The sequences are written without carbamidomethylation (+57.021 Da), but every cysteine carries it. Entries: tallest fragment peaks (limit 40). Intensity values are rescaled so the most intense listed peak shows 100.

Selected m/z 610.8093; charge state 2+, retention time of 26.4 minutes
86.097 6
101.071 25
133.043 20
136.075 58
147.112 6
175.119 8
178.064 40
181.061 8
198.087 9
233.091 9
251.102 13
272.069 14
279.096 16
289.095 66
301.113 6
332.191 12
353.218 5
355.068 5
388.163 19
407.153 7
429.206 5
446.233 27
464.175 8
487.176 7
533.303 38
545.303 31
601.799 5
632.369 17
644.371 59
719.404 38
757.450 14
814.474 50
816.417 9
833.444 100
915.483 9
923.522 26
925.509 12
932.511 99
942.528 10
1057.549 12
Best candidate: CQVNSVASSIR 99%
Mods: only the fixed ones | Monoisotopic mass: 1219.5979 Da | Mass error: +5.0 ppm | Intensity explained: 52% | Protein match: Large ribosomal subunit protein uL6 alpha-beta domain-containing protein (GSPATT00037055001, A0CBV5) | Observed mass: 1219.604 Da | Residues whose order the peaks leave open: C1-Q2, A7-I10
Assignments: [(833.44, "y8"), (932.51, "y9"), (289.10, "b2"), (719.40, "y7"), (533.30, "y5"), (101.07, "imm Q"), (133.04, "a1"), (388.16, "b3"), (632.37, "y6"), (272.07, "b2-NH3"), (816.42, "y8-NH3"), (915.48, "y9-NH3"), (175.12, "y1"), (86.10, "imm L/I"), (429.21, "QVNS internal"), (601.80, "p-H2O²⁺")]

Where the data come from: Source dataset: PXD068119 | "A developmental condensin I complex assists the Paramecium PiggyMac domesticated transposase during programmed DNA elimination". Taxonomy: Paramecium tetraurelia. The peptides come from proteins digested with trypsin. What were the spectra measured on? timsTOF Pro 2.